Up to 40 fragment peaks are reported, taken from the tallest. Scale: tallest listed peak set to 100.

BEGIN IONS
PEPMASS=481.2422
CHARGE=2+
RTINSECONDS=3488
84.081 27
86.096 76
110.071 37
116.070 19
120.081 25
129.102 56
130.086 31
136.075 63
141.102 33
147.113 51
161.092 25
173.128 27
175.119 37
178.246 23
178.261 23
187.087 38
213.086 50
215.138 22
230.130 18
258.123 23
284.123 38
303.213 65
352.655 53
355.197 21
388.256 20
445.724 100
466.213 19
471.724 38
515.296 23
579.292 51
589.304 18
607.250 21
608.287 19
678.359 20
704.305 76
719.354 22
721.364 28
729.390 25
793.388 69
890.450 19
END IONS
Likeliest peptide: APDVLM[Oxidation]GSR
Posterior probability: 0.99
PTMs: oxidation on M6
Precursor error: -0.0 ppm
Cleavages seen: 6 of 8
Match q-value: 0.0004
Precursor neutral mass: 960.470 Da
Interpreted peaks: 86.096 (immonium L/I), 141.102 (a2), 175.119 (y1), 284.123 (b3), 445.724 (y8^2), 466.213 (y4), 515.296 (y5-CH4SO), 579.292 (y5), 678.359 (y6), 729.390 (y7-CH4SO), 793.388 (y7), 890.450 (y8)

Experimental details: Yeast (Saccharomyces cerevisiae) strains expressing HA-tagged Tom40 or a Tom40-18 variant were compared with a pdr5-deletion strain carrying the empty p426-ADH vector, four replicates each. The design likely probes proteins associated with the mitochondrial outer membrane translocase Tom40. Recorded for this sample: organism: Saccharomyces cerevisiae. Cleaved with trypsin. The technique used to fragment the peptides was HCD.